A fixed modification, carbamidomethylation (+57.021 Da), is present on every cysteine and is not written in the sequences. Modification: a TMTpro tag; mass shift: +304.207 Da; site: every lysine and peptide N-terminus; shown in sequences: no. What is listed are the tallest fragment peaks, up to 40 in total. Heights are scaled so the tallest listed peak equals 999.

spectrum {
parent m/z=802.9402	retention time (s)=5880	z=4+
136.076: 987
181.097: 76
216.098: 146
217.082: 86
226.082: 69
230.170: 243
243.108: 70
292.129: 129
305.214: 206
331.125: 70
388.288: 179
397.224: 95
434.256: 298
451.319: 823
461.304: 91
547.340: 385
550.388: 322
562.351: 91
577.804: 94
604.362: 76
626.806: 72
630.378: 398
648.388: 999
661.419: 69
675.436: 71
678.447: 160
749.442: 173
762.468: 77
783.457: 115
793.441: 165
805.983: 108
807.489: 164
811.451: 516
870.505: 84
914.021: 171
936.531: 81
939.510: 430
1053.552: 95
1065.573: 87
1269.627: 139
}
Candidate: ELTYQNTDLSEIKEEEQVK
Estimated confidence: 99%
Mods: only the fixed ones | Molecular formula: C122[13C]21H233N27[15N]6O48 | Precursor error: -0.5 ppm | Cleavages seen: 17 of 18 | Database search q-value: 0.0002 | Source protein: Leucine-rich repeat flightless-interacting protein 1 (LRRFIP1, Q32MZ4) | Position in protein: 594-612 | Protein's organism: Homo sapiens | Measured neutral mass: 3207.732 Da
Explained peaks: 136.076 = immonium Y; 216.098 = NT internal; 217.082 = TD internal; 243.108 = QN internal; 292.129 = YQ internal; 305.214 = whole tag; 331.125 = NTD internal; 434.256 = b_1; 451.319 = y_1; 547.340 = b_2; 550.388 = y_2; 562.351 = KE internal; 630.378 = b_3-H2O; 648.388 = b_3; 661.419 = y_3-NH3; 675.436 = EIK internal; 678.447 = y_3; 749.442 = y_7++; 762.468 = SEIK internal; 783.457 = a_4; 793.441 = b_4-H2O; 805.983 = y_8++; 807.489 = y_4; 811.451 = b_4; 870.505 = y_9++; 914.021 = y_10++; 936.531 = y_5; 939.510 = b_5; 1053.552 = b_6; 1065.573 = y_6; 1269.627 = b_8

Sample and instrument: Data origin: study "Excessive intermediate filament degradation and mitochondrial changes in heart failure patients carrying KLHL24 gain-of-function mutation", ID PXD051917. The sample material stems from Homo sapiens. Peptides were produced with trypsin as the protease. Instrument used: Orbitrap Exploris 480. Fragmentation used: HCD.